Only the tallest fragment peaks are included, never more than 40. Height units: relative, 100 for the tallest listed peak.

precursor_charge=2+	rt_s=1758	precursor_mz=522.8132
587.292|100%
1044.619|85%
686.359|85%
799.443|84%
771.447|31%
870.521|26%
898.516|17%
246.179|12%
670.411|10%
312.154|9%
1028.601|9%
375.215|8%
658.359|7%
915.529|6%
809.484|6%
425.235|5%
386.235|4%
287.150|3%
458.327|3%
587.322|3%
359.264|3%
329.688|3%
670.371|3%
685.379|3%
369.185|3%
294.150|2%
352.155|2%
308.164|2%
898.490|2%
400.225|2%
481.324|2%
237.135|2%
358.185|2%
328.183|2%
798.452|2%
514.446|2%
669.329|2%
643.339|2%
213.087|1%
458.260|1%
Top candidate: AFRPDVLVK
How sure: high
Could also be: none found
Mods: none | Elemental formula: C49H81N13O12 | Theoretical neutral mass: 1043.6128 Da | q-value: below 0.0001 | Protein match: Bifunctional protein HldE (hldE, Q9A2C5) | Residues: 433-441 | Protein's organism: Caulobacter vibrioides | Residues the ladder does not order: A1-R3, P4-D5
Marked peaks:
213.087  int(PD)
246.179  y2+
294.150  b5++
312.154  int(PDV)
328.183  int(DVL)
358.185  b3-NH3+
359.264  y3+
369.185  int(RPD)
375.215  b3+
400.225  b7++
425.235  int(PDVL)
458.327  y4+
587.292  b5+
669.329  b6-NH3+
670.411  y6+
686.359  b6+
771.447  a7+
799.443  b7+
809.484  y7-NH3+
870.521  a8+
898.516  b8+
1044.619  precursor+

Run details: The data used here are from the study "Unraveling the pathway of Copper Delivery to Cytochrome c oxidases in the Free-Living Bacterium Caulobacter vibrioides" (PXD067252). Sample organism: Caulobacter vibrioides NA1000. Conditions of this sample: strain: NA1000; material: whole cells. Proteins were digested with trypsin. The mass spectrometer was timsTOF Pro.